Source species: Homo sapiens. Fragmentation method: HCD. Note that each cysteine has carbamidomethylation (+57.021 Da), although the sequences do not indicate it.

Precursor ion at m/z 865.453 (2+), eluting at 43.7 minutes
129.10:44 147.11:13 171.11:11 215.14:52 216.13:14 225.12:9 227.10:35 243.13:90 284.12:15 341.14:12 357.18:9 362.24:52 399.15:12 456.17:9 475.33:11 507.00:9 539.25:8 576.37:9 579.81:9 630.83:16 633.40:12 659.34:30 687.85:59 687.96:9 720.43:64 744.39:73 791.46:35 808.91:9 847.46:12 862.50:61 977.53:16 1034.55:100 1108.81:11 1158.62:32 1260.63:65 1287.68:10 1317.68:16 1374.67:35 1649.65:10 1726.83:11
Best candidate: LELGGPEGDAASGTISKK
Match probability: 99%
Calculated monoisotopic mass: 1728.8894 Da
Share of listed intensity explained: 88%
Backbone bonds with an ion: 15 of 17
From protein: DNA methyltransferase 1-associated protein 1 (DMAP1, Q9NPF5)
Residues: 11-28
Neutral mass: 1728.891 Da
Stretches of unproven order: P6-E7, S16-K17
Peak labels: {"y1": 147.11, "y3": 362.24, "y4": 475.33, "y5": 576.37, "y6": 633.40, "y7": 720.43, "y8": 791.46, "y9": 862.50, "y10": 977.53, "y11": 1034.55, "y13": 1260.63, "y13++": 630.83, "y14": 1317.68, "y14++": 659.34, "y15": 1374.67, "y15++": 687.85, "y16++": 744.39, "y17++": 808.91, "b2": 243.13, "y1-H2O": 129.10, "b2-H2O": 225.12, "a2": 215.14, "internal LG": 171.11, "internal SK": 216.13, "internal PE": 227.10, "internal GPE": 284.12, "internal GGPE": 341.14, "internal ELGG": 357.18, "internal PEGD": 399.15}